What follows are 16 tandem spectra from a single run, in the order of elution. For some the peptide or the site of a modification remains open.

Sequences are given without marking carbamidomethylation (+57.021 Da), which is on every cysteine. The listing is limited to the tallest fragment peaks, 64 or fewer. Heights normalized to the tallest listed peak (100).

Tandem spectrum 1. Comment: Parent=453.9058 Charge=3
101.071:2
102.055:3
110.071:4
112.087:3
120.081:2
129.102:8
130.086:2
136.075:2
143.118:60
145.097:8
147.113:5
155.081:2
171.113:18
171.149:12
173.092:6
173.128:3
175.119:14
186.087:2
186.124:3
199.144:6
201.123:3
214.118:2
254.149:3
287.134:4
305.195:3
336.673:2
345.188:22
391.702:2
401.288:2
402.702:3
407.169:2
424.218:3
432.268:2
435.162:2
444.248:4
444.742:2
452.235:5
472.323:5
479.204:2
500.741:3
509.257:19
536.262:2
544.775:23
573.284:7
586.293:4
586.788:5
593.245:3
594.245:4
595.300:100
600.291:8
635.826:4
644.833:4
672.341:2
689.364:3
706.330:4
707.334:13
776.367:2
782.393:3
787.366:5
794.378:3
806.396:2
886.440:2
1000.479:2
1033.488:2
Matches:
1) AVTANVDQETRR (very strong, 99%)
Chemical formula: C54H94N20O21
Calculated monoisotopic mass: 1358.6902 Da
Mass error: +3.9 ppm
Intensity explained: 75%
Specificity: one end was not made by the enzyme
Assignments: 101.071 = imm. Q, 102.055 = imm. E, 112.087 = imm. R-NH3, 143.118 = a2, 145.097 = internal-TA-CO, 155.081 = internal-TA-H2O, 171.113 = b2, 173.092 = internal-TA, 173.128 = internal-VT-CO, 175.119 = y1, 186.087 = internal-AN, 186.124 = internal-NV-CO, 201.123 = internal-VT, 214.118 = internal-NV, 254.149 = b3-H2O, 287.134 = internal-TAN, 336.673 = y5-NH3++, 345.188 = y5++, 402.702 = y6++, 432.268 = y3, 452.235 = y7++, 500.741 = y8-NH3++, 509.257 = y8++, 536.262 = y9-NH3++, 544.775 = y9++, 586.293 = y10-H2O++, 586.788 = y10-NH3++, 595.300 = y10++, 635.826 = y11-H2O++, 644.833 = y11++, 672.341 = y5-NH3, 689.364 = y5, 787.366 = y6-NH3, 886.440 = y7-NH3, 1000.479 = y8-NH3

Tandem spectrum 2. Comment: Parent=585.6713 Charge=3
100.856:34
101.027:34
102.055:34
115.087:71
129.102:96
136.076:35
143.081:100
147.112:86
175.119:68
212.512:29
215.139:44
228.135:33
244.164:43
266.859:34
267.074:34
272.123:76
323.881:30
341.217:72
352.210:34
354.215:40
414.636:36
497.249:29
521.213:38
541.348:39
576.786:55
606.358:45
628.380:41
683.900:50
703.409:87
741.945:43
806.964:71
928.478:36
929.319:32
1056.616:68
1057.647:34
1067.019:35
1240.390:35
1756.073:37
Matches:
1) AAEVQAKPQKPPPAPPK isolated at M+1 (very strong, 99%)
Chemical formula: C80H132N22O22
Calculated monoisotopic mass: 1752.9887 Da
Intensity explained: 55%
Assignments: 102.055 = imm. E, 115.087 = a2, 129.102 = y1-H2O, 143.081 = b2, 147.112 = y1, 228.135 = internal-VQ, 244.164 = y2, 272.123 = b3, 341.217 = y3, 352.210 = y7++, 354.215 = internal-KPQ, 606.358 = y6, 628.380 = y12++, 683.900 = y13-NH3++, 703.409 = y7, 741.945 = y14++, 1056.616 = y10

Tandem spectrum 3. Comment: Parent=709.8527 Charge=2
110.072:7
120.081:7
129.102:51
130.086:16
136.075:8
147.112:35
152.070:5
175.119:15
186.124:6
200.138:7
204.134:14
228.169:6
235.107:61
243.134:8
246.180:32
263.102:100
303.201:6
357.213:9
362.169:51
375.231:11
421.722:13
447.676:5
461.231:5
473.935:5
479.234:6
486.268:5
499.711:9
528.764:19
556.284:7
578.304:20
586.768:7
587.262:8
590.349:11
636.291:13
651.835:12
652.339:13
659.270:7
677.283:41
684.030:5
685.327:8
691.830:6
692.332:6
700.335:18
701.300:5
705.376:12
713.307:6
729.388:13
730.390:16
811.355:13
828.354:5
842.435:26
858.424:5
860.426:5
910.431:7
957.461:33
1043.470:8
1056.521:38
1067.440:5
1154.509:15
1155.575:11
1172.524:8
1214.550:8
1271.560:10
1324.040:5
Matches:
1) DFVVDHDSKEVK isolated at M+1 (very strong, 99%)
Chemical formula: C62H96N16O22
Calculated monoisotopic mass: 1416.6885 Da
Intensity explained: 68%
Assignments: 110.072 = imm. H, 120.081 = imm. F, 129.102 = y1-H2O, 130.086 = y1-NH3, 147.112 = y1, 228.169 = y2-H2O, 235.107 = a2, 246.180 = y2, 263.102 = b2, 357.213 = y3-H2O, 362.169 = b3, 421.722 = y7++, 461.231 = b4, 479.234 = y8++, 528.764 = y9++, 578.304 = y10++, 586.768 = b10++, 590.349 = y5, 636.291 = b11++, 651.835 = y11++, 652.339 = y11++ isotope, 700.335 = p-H2O++, 705.376 = y6, 828.354 = b7, 842.435 = y7, 957.461 = y8, 1043.470 = b9, 1056.521 = y9, 1154.509 = b10-H2O, 1172.524 = b10

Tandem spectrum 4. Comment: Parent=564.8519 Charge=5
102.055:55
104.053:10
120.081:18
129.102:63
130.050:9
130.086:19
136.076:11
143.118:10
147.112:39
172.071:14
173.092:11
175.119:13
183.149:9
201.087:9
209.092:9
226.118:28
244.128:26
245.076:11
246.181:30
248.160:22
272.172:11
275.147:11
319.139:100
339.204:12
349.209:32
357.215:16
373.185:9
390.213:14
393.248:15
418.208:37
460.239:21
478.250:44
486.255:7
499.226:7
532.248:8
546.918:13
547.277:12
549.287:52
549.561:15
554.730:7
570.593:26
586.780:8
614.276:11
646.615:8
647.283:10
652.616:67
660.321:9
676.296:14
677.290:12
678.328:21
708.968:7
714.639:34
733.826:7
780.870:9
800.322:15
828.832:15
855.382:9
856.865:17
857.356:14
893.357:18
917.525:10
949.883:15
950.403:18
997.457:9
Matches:
1) DKLEAASDEQREHEAMDADEAETTK isolated at M+1 (very strong, 99%)
Chemical formula: C112H179N33O50S
Calculated monoisotopic mass: 2818.2199 Da
Intensity explained: 56%
Assignments: 102.055 = imm. E, 104.053 = imm. M, 129.102 = y1-H2O, 130.086 = y1-NH3, 147.112 = y1, 173.092 = internal-EA-CO, 201.087 = internal-EA, 226.118 = b2-H2O, 244.128 = b2, 245.076 = internal-DE, 248.160 = y2, 275.147 = y5++, 339.204 = b3-H2O, 349.209 = y3, 357.215 = b3, 460.239 = y4-H2O, 478.250 = y4, 486.255 = b4, 546.918 = b14+++, 549.287 = y5, 570.593 = b15+++, 614.276 = b16+++, 652.616 = b17+++, 660.321 = y6-H2O, 676.296 = b18+++, 678.328 = y6, 714.639 = b19+++, 855.382 = b15++

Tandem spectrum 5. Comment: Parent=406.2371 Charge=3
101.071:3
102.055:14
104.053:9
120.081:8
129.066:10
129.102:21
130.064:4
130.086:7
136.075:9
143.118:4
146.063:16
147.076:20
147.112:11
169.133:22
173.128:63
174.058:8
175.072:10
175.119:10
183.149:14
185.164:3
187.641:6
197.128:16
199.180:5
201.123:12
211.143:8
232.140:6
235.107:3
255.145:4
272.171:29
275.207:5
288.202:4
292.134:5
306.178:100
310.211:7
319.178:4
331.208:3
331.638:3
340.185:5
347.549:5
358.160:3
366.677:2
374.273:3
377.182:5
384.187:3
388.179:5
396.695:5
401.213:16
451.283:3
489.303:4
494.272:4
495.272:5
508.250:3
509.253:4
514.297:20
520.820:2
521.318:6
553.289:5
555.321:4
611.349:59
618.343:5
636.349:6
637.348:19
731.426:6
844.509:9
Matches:
1) SSPVLIEDVKK isolated at M+2 (strong, 90%)
Chemical formula: C54H95N13O18
Calculated monoisotopic mass: 1213.6918 Da
Intensity explained: 19%
Assignments: 102.055 = imm. E, 129.102 = y1-H2O, 130.086 = y1-NH3, 147.076 = a2, 147.112 = y1, 175.072 = b2, 187.641 = y3++, 275.207 = y2, 347.549 = y9+++, 374.273 = y3, 489.303 = y4, 520.820 = y9++, 521.318 = y9++ isotope, 618.343 = y5, 731.426 = y6, 844.509 = y7

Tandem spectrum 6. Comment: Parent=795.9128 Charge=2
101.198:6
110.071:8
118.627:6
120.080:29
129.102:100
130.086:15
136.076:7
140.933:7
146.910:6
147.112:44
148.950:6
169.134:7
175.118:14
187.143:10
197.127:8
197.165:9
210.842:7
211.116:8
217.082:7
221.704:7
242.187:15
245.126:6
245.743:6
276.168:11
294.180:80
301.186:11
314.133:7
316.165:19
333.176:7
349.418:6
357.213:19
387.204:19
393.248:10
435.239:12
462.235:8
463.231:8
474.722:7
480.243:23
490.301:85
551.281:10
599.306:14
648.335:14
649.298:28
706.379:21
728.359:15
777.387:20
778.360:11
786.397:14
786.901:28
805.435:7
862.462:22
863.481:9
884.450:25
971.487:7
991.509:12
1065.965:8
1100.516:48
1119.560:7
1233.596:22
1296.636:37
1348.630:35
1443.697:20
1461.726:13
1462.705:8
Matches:
1) KLDGGQEGVSEPVFK isolated at M+1 (very strong, 99%)
Chemical formula: C70H112N18O24
Calculated monoisotopic mass: 1588.8097 Da
Intensity explained: 71%
Assignments: 120.080 = imm. F, 129.102 = y1-H2O, 130.086 = y1-NH3, 147.112 = y1, 169.134 = internal-PV-CO, 197.127 = internal-PV, 217.082 = internal-SE, 242.187 = b2, 276.168 = y2-H2O, 294.180 = y2, 314.133 = internal-SEP, 357.213 = b3, 393.248 = y3, 490.301 = y4, 551.281 = y10-H2O++, 599.306 = b6, 706.379 = y6, 728.359 = b7, 786.397 = p-H2O++, 786.901 = p-NH3++, 805.435 = y7, 862.462 = y8, 884.450 = b9, 971.487 = b10, 991.509 = y9, 1100.516 = b11, 1119.560 = y10, 1233.596 = y12, 1296.636 = b13, 1348.630 = y13, 1443.697 = b14, 1461.726 = y14

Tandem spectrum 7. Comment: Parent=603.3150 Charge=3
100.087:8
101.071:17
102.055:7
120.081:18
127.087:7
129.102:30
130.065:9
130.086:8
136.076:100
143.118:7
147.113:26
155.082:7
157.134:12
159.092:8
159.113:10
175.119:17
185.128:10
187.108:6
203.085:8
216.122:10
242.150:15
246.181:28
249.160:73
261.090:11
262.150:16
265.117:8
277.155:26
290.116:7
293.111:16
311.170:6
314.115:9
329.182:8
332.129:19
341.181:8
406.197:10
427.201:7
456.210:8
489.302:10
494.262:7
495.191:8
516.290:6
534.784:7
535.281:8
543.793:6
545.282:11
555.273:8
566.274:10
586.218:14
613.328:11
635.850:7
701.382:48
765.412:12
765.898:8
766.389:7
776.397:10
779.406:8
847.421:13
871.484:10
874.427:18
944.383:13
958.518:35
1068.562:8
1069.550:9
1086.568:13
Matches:
1) IYEMAIQSGLPDKDVK isolated at M+1 (very strong, 99%)
Chemical formula: C80H131N19O26S
Calculated monoisotopic mass: 1805.9233 Da
Intensity explained: 71%
Assignments: 101.071 = imm. Q, 102.055 = imm. E, 129.102 = y1-H2O, 130.086 = y1-NH3, 136.076 = imm. Y, 147.113 = y1, 157.134 = internal-AI-CO, 185.128 = internal-AI, 203.085 = internal-MA, 242.150 = internal-IQ, 246.181 = y2, 249.160 = a2, 261.090 = internal-EM, 265.117 = internal-YE-CO, 277.155 = b2, 293.111 = internal-YE, 311.170 = internal-IQS-H2O, 314.115 = internal-EMA-H2O, 329.182 = internal-IQS, 332.129 = internal-EMA, 341.181 = internal-PDK, 406.197 = b3, 456.210 = internal-PDKD, 489.302 = y4, 495.191 = internal-YEMA, 534.784 = y10-H2O++, 535.281 = y10-NH3++, 543.793 = y10++, 555.273 = internal-PDKDV, 635.850 = y12++, 701.382 = y6, 765.898 = y14++, 847.421 = y15++, 871.484 = y8, 958.518 = y9, 1068.562 = y10-H2O, 1069.550 = y10-NH3, 1086.568 = y10

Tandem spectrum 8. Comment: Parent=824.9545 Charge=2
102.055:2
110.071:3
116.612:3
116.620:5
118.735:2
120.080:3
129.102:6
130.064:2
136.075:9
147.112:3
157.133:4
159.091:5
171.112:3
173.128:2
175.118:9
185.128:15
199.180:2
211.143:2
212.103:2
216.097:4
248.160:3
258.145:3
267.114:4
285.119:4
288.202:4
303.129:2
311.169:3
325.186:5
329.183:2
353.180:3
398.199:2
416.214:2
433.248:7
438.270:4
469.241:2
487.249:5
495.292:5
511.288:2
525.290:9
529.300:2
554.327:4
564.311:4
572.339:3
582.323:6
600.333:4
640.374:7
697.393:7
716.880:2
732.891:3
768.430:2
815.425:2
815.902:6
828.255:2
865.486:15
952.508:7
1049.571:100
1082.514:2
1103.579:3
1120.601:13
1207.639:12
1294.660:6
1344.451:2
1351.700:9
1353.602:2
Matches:
1) ALLGSSAPSPAGPPSALR (very strong, 99%)
Chemical formula: C72H121N21O23
Calculated monoisotopic mass: 1647.8944 Da
Mass error: +0.0 ppm
Intensity explained: 67%
Specificity: one end was not made by the enzyme
Assignments: 157.133 = a2, 171.112 = internal-LG, 175.118 = y1, 185.128 = b2, 258.145 = internal-LGS, 288.202 = y2, 303.129 = internal-GSSA, 353.180 = internal-APSP, 433.248 = y9++, 511.288 = b6-H2O, 525.290 = y11++, 529.300 = b6, 572.339 = a7, 582.323 = b7-H2O, 600.333 = b7, 640.374 = y6, 697.393 = b8, 732.891 = y16++, 768.430 = y8, 865.486 = y9, 952.508 = b11, 1049.571 = y11, 1103.579 = y12-NH3, 1120.601 = y12, 1207.639 = y13, 1294.660 = y14, 1351.700 = y15

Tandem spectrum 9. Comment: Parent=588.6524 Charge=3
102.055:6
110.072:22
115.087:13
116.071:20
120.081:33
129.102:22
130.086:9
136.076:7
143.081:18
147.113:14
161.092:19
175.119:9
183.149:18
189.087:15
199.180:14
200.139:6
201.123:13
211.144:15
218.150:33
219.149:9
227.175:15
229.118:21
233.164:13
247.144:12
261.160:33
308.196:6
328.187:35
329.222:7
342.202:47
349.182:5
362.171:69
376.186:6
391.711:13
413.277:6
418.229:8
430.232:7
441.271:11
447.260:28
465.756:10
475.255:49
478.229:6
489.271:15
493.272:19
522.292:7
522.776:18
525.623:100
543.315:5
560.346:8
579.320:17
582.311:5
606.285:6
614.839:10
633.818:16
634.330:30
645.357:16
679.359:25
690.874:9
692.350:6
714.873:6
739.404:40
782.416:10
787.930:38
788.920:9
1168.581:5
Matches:
1) STPPIVDASLHNLAEAK isolated at M+1 (very strong, 99%)
Chemical formula: C77H127N21O26
Calculated monoisotopic mass: 1761.9261 Da
Intensity explained: 43%
Assignments: 102.055 = imm. E, 110.072 = imm. H, 129.102 = y1-H2O, 130.086 = y1-NH3, 147.113 = y1, 161.092 = a2, 189.087 = b2, 200.139 = y2-H2O, 201.123 = y2-NH3, 218.150 = y2, 308.196 = internal-PPI, 328.187 = internal-IVD, 391.711 = y7++, 418.229 = y4, 493.272 = y14+++, 522.292 = internal-PPIVD, 525.623 = y15+++, 582.311 = p-H2O+++, 634.330 = y12++, 645.357 = y6, 690.874 = y13++, 739.404 = y14++, 782.416 = y7, 787.930 = y15++

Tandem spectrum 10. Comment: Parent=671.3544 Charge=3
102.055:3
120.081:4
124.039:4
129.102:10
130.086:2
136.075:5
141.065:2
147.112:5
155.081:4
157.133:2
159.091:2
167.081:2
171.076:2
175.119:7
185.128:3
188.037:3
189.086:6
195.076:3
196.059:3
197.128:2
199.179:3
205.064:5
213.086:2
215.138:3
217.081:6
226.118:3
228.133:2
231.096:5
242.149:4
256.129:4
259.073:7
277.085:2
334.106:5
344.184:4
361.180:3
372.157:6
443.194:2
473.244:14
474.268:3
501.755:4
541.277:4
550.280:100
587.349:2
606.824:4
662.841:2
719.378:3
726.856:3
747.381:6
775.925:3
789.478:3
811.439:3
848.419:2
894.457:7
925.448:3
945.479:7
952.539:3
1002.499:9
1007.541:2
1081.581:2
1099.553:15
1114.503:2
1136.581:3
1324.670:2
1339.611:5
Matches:
1) EM[Oxidation]LALINEEYTSNIVKK isolated at M+1 (very strong, 99%)
Chemical formula: C88H147N21O30S
Calculated monoisotopic mass: 2010.0343 Da
Intensity explained: 19%
Assignments: 102.055 = a1, 129.102 = y1-H2O, 130.086 = y1-NH3, 136.075 = imm. Y, 147.112 = y1, 213.086 = b2-CH4SO, 259.073 = b2-H2O, 277.085 = b2, 372.157 = b3-H2O, 443.194 = b4-H2O, 662.841 = y11++, 719.378 = y12++, 775.925 = y13++, 789.478 = y7, 811.439 = y14++, 952.539 = y8, 1081.581 = y9, 1324.670 = y11

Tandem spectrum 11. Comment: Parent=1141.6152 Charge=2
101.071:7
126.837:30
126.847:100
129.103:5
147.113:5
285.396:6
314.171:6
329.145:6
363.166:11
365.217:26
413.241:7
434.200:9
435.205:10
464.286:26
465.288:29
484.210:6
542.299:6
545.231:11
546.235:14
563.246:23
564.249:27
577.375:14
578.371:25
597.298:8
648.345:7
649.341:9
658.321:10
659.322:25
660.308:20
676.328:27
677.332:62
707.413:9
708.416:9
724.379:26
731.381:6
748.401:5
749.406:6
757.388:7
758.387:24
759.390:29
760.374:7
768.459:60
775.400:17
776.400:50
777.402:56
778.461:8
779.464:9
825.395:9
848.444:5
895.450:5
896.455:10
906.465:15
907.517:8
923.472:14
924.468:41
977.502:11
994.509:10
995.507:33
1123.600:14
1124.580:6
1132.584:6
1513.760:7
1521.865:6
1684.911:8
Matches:
1) NPNSAIYGQDVIQIPPKGELK isolated at M+1 (moderate, 70%)
Assignments: 101.071 = imm. Q, 129.103 = y1-H2O, 147.113 = y1, 484.210 = b5, 597.298 = b6, 768.459 = y7, 1132.584 = p-NH3++, 1513.760 = b14, 1521.865 = y14, 1684.911 = y15

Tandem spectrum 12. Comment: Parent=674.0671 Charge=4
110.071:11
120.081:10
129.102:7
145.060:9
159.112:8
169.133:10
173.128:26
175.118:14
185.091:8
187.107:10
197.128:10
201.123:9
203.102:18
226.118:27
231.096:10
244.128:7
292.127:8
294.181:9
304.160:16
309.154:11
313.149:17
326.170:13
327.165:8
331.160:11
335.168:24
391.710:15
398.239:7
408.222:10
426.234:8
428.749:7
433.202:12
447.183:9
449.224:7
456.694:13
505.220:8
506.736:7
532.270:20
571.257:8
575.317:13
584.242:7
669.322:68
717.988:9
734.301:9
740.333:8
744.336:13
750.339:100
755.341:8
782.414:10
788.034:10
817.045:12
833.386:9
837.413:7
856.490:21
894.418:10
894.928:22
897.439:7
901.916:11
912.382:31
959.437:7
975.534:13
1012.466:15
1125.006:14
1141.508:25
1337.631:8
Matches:
1) GSVSLPSFDHGVGDPVEDDIHVEER isolated at M+1 (very strong, 99%)
Chemical formula: C115H174N32O43
Calculated monoisotopic mass: 2691.2413 Da
Intensity explained: 64%
Assignments: 110.071 = imm. H, 120.081 = imm. F, 145.060 = b2, 159.112 = internal-SV-CO, 169.133 = internal-PV-CO, 173.128 = internal-SL-CO, 175.118 = y1, 185.091 = internal-PS, 187.107 = internal-SV, 197.128 = internal-PV, 201.123 = internal-SL, 226.118 = b3-H2O, 244.128 = b3, 304.160 = y2, 313.149 = b4-H2O, 326.170 = internal-PVE, 331.160 = b4, 335.168 = y5++, 391.710 = y6++, 426.234 = b5-H2O, 433.202 = y3, 447.183 = internal-PSFD, 449.224 = y7++, 506.736 = y8++, 532.270 = y4, 571.257 = y9++, 584.242 = internal-PSFDH, 717.988 = y19+++, 750.339 = y20+++, 755.341 = y13++, 782.414 = y6, 788.034 = y21+++, 817.045 = y22+++, 833.386 = y15++, 897.439 = y7, 901.916 = y16++, 959.437 = y17++, 1012.466 = y8, 1125.006 = y20++, 1141.508 = y9, 1337.631 = y11

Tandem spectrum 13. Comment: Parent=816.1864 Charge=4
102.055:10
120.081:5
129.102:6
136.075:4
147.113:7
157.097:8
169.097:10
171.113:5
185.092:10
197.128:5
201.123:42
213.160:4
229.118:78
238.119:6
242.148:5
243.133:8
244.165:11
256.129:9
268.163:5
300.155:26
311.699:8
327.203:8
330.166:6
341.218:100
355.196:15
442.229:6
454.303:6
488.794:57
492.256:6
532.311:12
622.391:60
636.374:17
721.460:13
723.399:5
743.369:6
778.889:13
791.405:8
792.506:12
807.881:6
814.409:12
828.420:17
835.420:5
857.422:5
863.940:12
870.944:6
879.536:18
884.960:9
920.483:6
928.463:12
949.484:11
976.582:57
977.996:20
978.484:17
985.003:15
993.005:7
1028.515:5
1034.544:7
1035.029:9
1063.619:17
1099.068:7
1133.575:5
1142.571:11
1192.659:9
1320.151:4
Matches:
1) VEAPVASHPGPEEAKDVAAVLESPSAVPALPPK isolated at M+2 (very strong, 99%)
Chemical formula: C146H235N37O47
Calculated monoisotopic mass: 3258.7136 Da
Intensity explained: 78%
Assignments: 102.055 = imm. E, 129.102 = y1-H2O, 147.113 = y1, 157.097 = internal-SP-CO, 169.097 = internal-AP, 171.113 = y3++, 185.092 = internal-SP, 197.128 = internal-PV, 201.123 = a2, 213.160 = internal-VL, 229.118 = b2, 238.119 = internal-PSA-H2O, 242.148 = internal-VAA, 243.133 = internal-LE, 244.165 = y2, 256.129 = internal-PSA, 268.163 = internal-APV, 300.155 = b3, 311.699 = y6++, 330.166 = internal-LES, 341.218 = y3, 355.196 = internal-PVAS, 454.303 = y4, 488.794 = y10++, 492.256 = internal-PVASH, 532.311 = y11++, 622.391 = y6, 721.460 = y7, 791.405 = b8, 792.506 = y8, 857.422 = b17++, 879.536 = y9, 928.463 = b19++, 976.582 = y10, 977.996 = b20++, 1034.544 = b21++, 1063.619 = y11, 1099.068 = b22++, 1133.575 = b23-H2O++, 1142.571 = b23++, 1192.659 = y12

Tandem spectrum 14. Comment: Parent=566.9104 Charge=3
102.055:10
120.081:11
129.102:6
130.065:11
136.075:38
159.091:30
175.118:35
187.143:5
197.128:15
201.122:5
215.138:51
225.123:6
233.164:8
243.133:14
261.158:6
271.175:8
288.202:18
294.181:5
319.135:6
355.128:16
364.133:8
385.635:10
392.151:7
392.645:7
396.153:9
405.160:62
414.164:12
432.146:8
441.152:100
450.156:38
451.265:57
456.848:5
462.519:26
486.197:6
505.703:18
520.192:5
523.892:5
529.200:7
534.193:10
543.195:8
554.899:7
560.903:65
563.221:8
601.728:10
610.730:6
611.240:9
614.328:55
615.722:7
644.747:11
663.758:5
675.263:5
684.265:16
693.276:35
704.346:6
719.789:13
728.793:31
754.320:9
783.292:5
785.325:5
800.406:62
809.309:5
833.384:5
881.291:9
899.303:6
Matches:
1) ELAPYDGDWYYIR plus a calcium ion in place of two protons (+37.947 Da), site not determined (strong, 90%)
Assignments: 102.055 = a1, 136.075 = imm. Y, 159.091 = imm. W, 175.118 = y1, 215.138 = a2, 225.123 = b2-H2O, 243.133 = b2, 271.175 = y2-NH3, 288.202 = y2, 451.265 = y3, 462.519 = y10+++, 486.197 = y11+++, 523.892 = y12+++, 560.903 = p-H2O+++, 563.221 = y8++, 614.328 = y4, 644.747 = y9++, 684.265 = y10-H2O++, 693.276 = y10++, 719.789 = y11-H2O++, 728.793 = y11++, 800.406 = y5, 881.291 = b8-H2O, 899.303 = b8

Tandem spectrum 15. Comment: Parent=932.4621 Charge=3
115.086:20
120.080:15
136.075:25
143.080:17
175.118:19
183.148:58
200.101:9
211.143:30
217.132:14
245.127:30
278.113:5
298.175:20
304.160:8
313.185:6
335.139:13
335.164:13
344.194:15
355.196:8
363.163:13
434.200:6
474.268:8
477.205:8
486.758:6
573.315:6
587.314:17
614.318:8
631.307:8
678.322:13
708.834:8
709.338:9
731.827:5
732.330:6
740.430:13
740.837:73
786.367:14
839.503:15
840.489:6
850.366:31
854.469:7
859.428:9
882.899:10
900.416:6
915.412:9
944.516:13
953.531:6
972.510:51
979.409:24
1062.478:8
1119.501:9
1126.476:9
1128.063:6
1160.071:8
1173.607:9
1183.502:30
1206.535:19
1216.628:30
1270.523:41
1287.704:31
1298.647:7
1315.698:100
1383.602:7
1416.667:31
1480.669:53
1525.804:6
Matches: no confident match

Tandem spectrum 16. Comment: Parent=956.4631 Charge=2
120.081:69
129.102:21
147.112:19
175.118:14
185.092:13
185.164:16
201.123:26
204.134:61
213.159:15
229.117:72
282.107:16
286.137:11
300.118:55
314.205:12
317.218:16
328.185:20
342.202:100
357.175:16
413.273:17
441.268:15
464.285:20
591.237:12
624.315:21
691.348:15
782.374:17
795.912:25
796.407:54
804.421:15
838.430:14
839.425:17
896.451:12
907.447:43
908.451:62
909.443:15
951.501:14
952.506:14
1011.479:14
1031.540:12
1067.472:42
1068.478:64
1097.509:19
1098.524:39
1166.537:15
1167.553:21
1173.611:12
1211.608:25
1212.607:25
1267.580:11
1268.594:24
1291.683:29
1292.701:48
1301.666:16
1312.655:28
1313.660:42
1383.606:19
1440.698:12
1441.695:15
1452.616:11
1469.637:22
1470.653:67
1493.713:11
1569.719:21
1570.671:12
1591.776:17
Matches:
1) IDIVSDTVCPWCFIGK isolated at M+2 (very strong, 99%)
Chemical formula: C86H132N20O25S2
Calculated monoisotopic mass: 1908.9114 Da
Intensity explained: 48%
Assignments: 120.081 = imm. F, 129.102 = y1-H2O, 147.112 = y1, 201.123 = a2, 204.134 = y2, 229.117 = b2, 314.205 = a3, 317.218 = y3, 328.185 = internal-DIV, 342.202 = b3, 413.273 = a4, 441.268 = b4, 464.285 = y4, 591.237 = internal-PWCF, 624.315 = y5, 907.447 = y7, 908.451 = y7 isotope, 1067.472 = y8, 1068.478 = y8 isotope, 1166.537 = y9, 1267.580 = y10, 1268.594 = b11-H2O, 1452.616 = y12-NH3, 1469.637 = y12

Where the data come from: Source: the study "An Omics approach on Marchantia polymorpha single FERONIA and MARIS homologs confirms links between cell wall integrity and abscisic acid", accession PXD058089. In terms of species, the sample is from Marchantia polymorpha. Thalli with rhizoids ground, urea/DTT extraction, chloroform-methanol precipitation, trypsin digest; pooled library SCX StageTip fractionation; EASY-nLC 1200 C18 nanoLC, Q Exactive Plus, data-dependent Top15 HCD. Conditions of this sample: run type: fraction series; material: thallus with rhizoids; pooled conditions: Tak-1, Tak-2, Mpfer-1, Mpmri-1; extract: strong cation exchange fractionation; fraction: SCX fraction 7. The proteins underwent trypsin digestion. Spectra were acquired by HCD fragmentation; the instrument was Q Exactive Plus.